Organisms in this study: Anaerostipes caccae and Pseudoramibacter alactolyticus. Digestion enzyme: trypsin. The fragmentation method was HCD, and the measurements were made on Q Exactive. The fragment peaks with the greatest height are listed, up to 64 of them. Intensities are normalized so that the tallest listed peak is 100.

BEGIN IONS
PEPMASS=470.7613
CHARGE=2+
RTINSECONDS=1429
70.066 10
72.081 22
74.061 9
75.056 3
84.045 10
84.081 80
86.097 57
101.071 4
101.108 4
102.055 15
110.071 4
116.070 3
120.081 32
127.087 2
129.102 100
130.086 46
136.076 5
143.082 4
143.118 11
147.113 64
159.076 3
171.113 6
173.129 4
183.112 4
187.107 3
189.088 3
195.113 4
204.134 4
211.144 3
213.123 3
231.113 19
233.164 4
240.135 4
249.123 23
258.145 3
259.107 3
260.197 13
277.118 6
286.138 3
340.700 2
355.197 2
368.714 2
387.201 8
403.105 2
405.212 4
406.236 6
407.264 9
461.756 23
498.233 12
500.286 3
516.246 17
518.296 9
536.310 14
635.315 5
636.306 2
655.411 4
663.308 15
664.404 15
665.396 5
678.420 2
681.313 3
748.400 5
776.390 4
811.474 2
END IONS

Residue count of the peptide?
Its length is 7 residues.

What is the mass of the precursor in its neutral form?
The m/z less the proton mass (1.00728), all multiplied by 2, is 939.508 Da.

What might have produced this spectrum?
EFKEFLK (near certain, 99%)

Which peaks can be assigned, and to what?
147.113 is y1; 260.197 is y2; 407.264 is y3; 536.310 is y4; 664.404 is y5; 811.474 is y6; 406.236 is y6²⁺; 277.118 is b2; 405.212 is b3; 681.313 is b5; 129.102 is y1-H2O; 130.086 is y1-NH3; 518.296 is y4-H2O; 259.107 is b2-H2O; 387.201 is b3-H2O; 516.246 is b4-H2O; 663.308 is b5-H2O; 776.390 is b6-H2O; 102.055 is a1; 249.123 is a2; 461.756 is precursor-H2O²⁺; 240.135 is int KE-H2O; 258.145 is int KE; 84.045 is E-H2O immonium; 84.081 is K-NH3 immonium; 86.097 is L/I immonium; 101.108 is K immonium; 120.081 is F immonium

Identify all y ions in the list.
y1, y2, y3, y4, y5 and y6.

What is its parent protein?
Cna protein B-type domain protein (HMP0721_0591, E6MF08, Pseudoramibacter alactolyticus), residues 131 to 137.

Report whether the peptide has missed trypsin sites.
The peptide has 1, after K3.

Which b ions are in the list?
b2, b3 and b5.